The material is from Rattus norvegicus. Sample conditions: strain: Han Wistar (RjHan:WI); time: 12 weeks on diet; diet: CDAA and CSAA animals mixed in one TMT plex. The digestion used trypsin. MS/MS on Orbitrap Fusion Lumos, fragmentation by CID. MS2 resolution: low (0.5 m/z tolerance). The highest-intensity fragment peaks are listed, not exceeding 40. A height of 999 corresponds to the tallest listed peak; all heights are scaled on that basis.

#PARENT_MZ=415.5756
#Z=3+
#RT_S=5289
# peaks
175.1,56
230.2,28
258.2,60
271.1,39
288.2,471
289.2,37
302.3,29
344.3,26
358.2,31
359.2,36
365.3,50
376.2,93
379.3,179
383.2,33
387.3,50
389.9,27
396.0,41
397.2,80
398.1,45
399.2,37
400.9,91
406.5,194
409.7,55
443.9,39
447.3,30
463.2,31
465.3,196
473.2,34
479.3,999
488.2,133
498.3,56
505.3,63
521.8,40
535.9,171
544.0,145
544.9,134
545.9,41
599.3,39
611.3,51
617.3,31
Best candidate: (tmt)-ERLEAELR
Estimated confidence: high
PTMs: a TMT 6/10/11-plex tag on the N-terminus | Source protein: TBC1 domain family member 2A (Tbc1d2, B5DFA1) | Protein positions: 883-890 | Measured neutral mass: 1243.705 Da
Annotated peaks: 175.1 is y1; 288.2 is y2; 488.2 is y4; 617.3 is y5; 443.9 is y7^2+; 359.2 is b1; 379.3 is b4^2+; 479.3 is b6^2+; 535.9 is b7^2+